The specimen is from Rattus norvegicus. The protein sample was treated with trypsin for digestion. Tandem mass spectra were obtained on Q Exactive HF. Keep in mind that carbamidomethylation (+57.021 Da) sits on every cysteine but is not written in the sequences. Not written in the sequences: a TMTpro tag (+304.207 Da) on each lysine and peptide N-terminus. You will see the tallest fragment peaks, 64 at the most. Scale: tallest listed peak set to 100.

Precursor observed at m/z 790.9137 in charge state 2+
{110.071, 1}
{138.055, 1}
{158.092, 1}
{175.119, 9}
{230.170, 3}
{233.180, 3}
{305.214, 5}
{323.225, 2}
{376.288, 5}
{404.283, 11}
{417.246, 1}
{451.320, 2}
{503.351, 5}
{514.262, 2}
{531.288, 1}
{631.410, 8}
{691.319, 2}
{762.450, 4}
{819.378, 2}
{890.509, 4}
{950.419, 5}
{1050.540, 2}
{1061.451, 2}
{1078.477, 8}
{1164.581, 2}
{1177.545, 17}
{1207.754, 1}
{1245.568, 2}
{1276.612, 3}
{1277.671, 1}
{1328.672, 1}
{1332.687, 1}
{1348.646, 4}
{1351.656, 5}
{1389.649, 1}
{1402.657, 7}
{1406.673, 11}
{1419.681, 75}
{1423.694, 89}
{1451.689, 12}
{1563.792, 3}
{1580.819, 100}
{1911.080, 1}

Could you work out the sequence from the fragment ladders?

The precursor at m/z 790.9137 with charge 2+ has a neutral mass of 1579.813 Da.

The y ladder begins at 19.018 (water plus a proton) and is read from the C-terminus:
y1 175.119: +156.101 = R
y3 417.246: +242.127 = a mass that would fit E + L/I
y4 531.288: +114.042 = N
y5 691.319: +160.031 = C(+57.02)
y6 819.378: +128.059 = Q
y7 950.419: +131.041 = M
y8 1078.477: +128.058 = Q
y9 1177.545: +99.068 = V
Delta mass, final y ion to intact peptide (MH+): 403.28 = V with the terminal +304.21

Take a proton (1.007) as the start and read the b series from the N-terminus:
b1 404.283: +403.276 = V with the terminal +304.21
b2 503.351: +99.068 = V
b3 631.410: +128.059 = Q
b4 762.450: +131.040 = M
b5 890.509: +128.059 = Q
b6 1050.540: +160.031 = C(+57.02)
b7 1164.581: +114.041 = N
b8 1277.671: +113.090 = L/I
From the last b ion up to MH+ less water: 285.14 = a mass that would fit E + R, or V + W

The complement of y 175.119 lies 129.04 from b 1277.671: E

Matched to VVQMQCNLER, 1579.814 Da calc. The masses do not tell L from I, so that choice is not read from the ladders.

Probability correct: 0.99
Matched peaks: [(158.092, "y1-NH3"), (175.119, "y1"), (305.214, "intact tag"), (376.288, "a1"), (404.283, "b1"), (417.246, "y3"), (503.351, "b2"), (514.262, "y4-NH3"), (531.288, "y4"), (631.410, "b3"), (691.319, "y5"), (762.450, "b4"), (819.378, "y6"), (890.509, "b5"), (950.419, "y7"), (1050.540, "b6"), (1061.451, "y8-NH3"), (1078.477, "y8"), (1164.581, "b7"), (1177.545, "y9"), (1277.671, "b8"), (1580.819, "prec")]